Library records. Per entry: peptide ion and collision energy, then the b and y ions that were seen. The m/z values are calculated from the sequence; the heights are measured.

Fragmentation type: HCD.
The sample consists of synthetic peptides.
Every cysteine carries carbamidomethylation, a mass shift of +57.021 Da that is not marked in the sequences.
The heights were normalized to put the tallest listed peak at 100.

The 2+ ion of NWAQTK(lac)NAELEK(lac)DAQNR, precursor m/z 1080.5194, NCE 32
175.119 41 y1
289.162 8 y2
301.130 91 b2
372.167 54 b3
417.220 19 y3
488.258 49 y4
500.225 20 b4
601.273 1 b5
603.284 69 y5
780.387 4 y12(2+)
801.389 26 b6
803.401 100 y6
830.910 19 y13(2+)
894.940 4 y14(2+)
930.458 24 y15(2+)
932.443 64 y7
986.469 2 b8
993.464 3 b16(2+)
1045.527 69 y8
1115.512 23 b9
1174.570 56 y9
1245.607 87 y10
1357.638 11 b11
1359.650 89 y11
1559.766 35 y12
1660.814 11 y13
1859.909 14 y15

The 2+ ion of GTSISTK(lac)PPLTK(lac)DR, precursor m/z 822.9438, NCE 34
159.076 3 b2
175.119 9 y1
290.146 1 y2
359.193 3 b4
446.225 3 b5
449.753 10 y7(2+)
547.272 1 b6
549.811 1 y8(2+)
591.310 3 y4
801.446 6 y6
898.499 100 y7
1098.615 11 y8
1199.663 10 y9
1286.695 24 y10

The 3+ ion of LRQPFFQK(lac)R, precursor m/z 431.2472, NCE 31
175.119 24 y1
188.121 2 y2(2+)
199.629 11 b3(2+)
248.156 11 b4(2+)
252.150 2 y3(2+)
270.192 14 b2
321.690 3 b5(2+)
325.685 7 y4(2+)
375.235 26 y2
395.224 4 b6(2+)
398.251 100 b3
447.745 3 y6(2+)
495.304 2 b4
503.294 71 y3
559.311 1 b8(2+)
589.825 7 y8(2+)
642.372 39 b5
650.362 92 y4
789.441 5 b6
797.430 9 y5
894.483 1 y6
917.499 1 b7
1022.542 1 y7

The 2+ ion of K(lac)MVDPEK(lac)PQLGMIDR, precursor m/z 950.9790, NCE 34
175.119 26 y1
290.146 2 y2
332.164 38 b2
403.230 9 y3
431.232 30 b3
465.247 2 y8(2+)
534.270 3 y4
546.259 14 b4
565.305 3 y9(2+)
591.292 13 y5
643.312 5 b5
678.353 5 y11(2+)
704.376 6 y6
772.355 4 b6
832.435 4 y7
929.487 86 y8
972.471 5 b7
1129.603 23 y9
1258.646 4 y10
1355.699 100 y11
1470.726 19 y12
1569.794 11 y13
1700.835 2 y14

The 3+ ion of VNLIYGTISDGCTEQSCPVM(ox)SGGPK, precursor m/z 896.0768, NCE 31
147.113 8 y1
214.119 61 b2
244.166 6 y2
301.187 8 y3
327.203 100 b3
358.208 6 y4
394.702 27 y8(2+)
440.287 18 b4
445.241 24 y5
592.276 15 y6
603.350 10 b5
691.344 10 y7
788.397 65 y8
805.834 3 y15(2+)
874.503 4 b8
961.535 2 b9
1133.584 1 b11
1725.688 2 y16

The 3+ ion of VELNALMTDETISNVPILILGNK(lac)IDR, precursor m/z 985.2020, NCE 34
175.119 18 y1
229.118 14 b2
290.146 5 y2
342.202 3 b3
403.230 3 y3
456.245 2 b4
527.282 9 b5
603.346 3 y4
640.366 7 b6
662.403 2 y11(2+)
717.389 8 y5
771.407 4 b7
774.410 57 y6
872.455 2 b8
887.495 39 y7
1000.579 26 y8
1113.663 23 y9
1116.524 3 b10
1217.572 5 b11
1226.747 7 y10
1323.799 100 y11
1422.868 2 y12
1536.911 3 y13
1623.943 3 y14
1630.799 3 b15

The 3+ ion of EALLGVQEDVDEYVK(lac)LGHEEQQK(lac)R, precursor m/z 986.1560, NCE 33
175.119 29 y1
201.087 93 b2
314.171 68 b3
484.277 7 b5
583.345 9 b6
631.352 13 y4
698.863 7 y10(2+)
748.397 9 y11(2+)
760.395 15 y5
829.928 9 y12(2+)
889.437 25 y6
894.450 16 y13(2+)
951.963 12 y14(2+)
1001.497 10 y15(2+)
1026.496 23 y7
1059.011 21 y16(2+)
1083.518 100 y8
1123.532 13 y17(2+)
1187.562 18 y18(2+)
1196.602 46 y9
1237.096 7 y19(2+)
1265.606 25 y20(2+)
1322.148 10 y21(2+)
1396.718 48 y10
1495.786 18 y11
1658.850 13 y12
1902.919 7 y14

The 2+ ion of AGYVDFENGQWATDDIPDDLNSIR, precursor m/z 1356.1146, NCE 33
175.119 16 y1
292.129 17 b3
489.278 7 y4
602.362 31 y5
717.389 20 y6
929.469 100 y8
1042.553 37 y9
1157.580 20 y10
1272.607 9 y11
1373.654 27 y12
1444.691 33 y13
1630.771 22 y14